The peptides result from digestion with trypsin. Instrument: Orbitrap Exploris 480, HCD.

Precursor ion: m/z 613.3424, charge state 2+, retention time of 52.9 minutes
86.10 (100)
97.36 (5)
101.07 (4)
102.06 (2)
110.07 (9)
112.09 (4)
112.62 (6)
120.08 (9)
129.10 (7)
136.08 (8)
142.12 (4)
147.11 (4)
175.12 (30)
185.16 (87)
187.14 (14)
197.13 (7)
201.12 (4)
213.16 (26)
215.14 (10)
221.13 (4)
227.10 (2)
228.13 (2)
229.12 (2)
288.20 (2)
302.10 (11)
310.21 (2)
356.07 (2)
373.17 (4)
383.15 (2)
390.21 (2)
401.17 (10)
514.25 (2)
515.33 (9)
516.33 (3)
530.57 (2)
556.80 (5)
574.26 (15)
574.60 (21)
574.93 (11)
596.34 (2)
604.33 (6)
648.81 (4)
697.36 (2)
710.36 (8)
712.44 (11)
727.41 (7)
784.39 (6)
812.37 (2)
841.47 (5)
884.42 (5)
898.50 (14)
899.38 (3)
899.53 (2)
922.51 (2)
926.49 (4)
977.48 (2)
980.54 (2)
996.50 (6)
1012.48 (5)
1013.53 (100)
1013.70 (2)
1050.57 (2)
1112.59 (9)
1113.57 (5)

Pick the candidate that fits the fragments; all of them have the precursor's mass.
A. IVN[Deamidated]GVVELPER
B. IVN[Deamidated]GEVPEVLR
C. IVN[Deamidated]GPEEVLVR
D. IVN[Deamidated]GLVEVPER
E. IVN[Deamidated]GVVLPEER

Choice B (IVN[Deamidated]GEVPEVLR). The number of matched b and y ions is 8 for A, 10 for B, 7 for C, 8 for D and 8 for E.

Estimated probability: 99%
Identified fragments: y1 +R (175.12) | y2 +L (288.20) | y6 (712.44) | y7 +E (841.47) | y8 +G (898.50) | y9 +N[Deamidated] (1013.53) | y10 +V (1112.59) | y10^2 (556.80) | b2 +IV (213.16) | b5 +N[Deamidated]GE (514.25) | y5-17 (596.34) | y9-17 (996.50) | a2 (185.16) | precursor-18^2 (604.33) | VP internal (197.13) | EV-28 internal (201.12) | PE internal (227.10) | EV internal (229.12) | N[Deamidated]GE internal (302.10) | VN[Deamidated]GE internal (401.17) | imm. L/I (86.10) | imm. E (102.06) | imm. R-17 (112.09)